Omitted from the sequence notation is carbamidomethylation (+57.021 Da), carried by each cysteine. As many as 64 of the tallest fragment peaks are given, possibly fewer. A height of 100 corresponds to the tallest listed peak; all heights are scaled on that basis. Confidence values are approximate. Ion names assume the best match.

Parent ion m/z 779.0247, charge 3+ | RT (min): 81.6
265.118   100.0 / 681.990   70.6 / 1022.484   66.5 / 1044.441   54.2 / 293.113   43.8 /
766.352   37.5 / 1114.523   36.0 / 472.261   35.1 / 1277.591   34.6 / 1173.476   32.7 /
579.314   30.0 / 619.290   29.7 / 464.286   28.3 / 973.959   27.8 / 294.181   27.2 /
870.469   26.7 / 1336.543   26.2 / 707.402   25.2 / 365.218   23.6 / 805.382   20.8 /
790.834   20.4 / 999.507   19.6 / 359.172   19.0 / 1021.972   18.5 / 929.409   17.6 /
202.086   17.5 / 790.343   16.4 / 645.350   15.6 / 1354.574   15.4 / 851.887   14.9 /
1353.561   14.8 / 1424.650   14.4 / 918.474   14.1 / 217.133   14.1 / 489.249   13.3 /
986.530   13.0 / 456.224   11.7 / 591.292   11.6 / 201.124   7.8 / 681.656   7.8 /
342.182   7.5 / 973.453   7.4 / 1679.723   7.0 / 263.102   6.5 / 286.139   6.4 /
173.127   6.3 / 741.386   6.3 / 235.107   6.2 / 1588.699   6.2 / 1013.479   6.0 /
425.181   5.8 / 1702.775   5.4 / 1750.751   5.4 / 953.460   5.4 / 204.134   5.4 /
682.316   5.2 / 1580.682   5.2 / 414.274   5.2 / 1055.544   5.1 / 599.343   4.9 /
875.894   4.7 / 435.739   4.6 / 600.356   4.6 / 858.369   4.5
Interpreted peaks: 265.12: a(2); 286.14: DVA internal; 293.11: b(2); 294.18: y(2); 342.18: PPF internal; 359.17: PFN internal; 365.22: y(3); 425.18: FNY internal; 435.74: y(7)++; 456.22: PPFN internal; 464.29: y(4); 579.31: y(5); 681.66: y(16)+++; 707.40: y(6); 766.35: PPFNYF internal; 870.47: y(7); 973.45: y(15)++; 999.51: y(8); 1013.48: y(16)-NH3++; 1021.97: y(16)++; 1114.52: y(9); 1277.59: y(10); 1336.54: b(10); 1424.65: y(11)
Possible peptides:
1) YEPPFNYFYDEYKDVAFK: 0.99
Modifications: none
Elemental formula: C115H147N21O32
Precursor error: +0.1 ppm
Protein match: Isoleucine--tRNA ligase, cytoplasmic (SMACR_07812, A0A8S8ZH26)
Protein positions: 285-302
Protein's organism: Sordaria macrospora
Neutral mass: 2334.052 Da
Residues whose order the peaks leave open: Y1-E2, P4-Y7, F17-K18

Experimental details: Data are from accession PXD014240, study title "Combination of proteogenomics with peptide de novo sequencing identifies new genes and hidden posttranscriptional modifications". The sample was sourced from Sordaria macrospora. Recorded for this sample: strain: R19027 (wild type); genotype: wild type; genome: PRJNA391581; material: mycelium; time: 7 days; medium: BMM liquid medium; method: trypsin digestion, pH 8. Enzymatic digestion was performed using trypsin.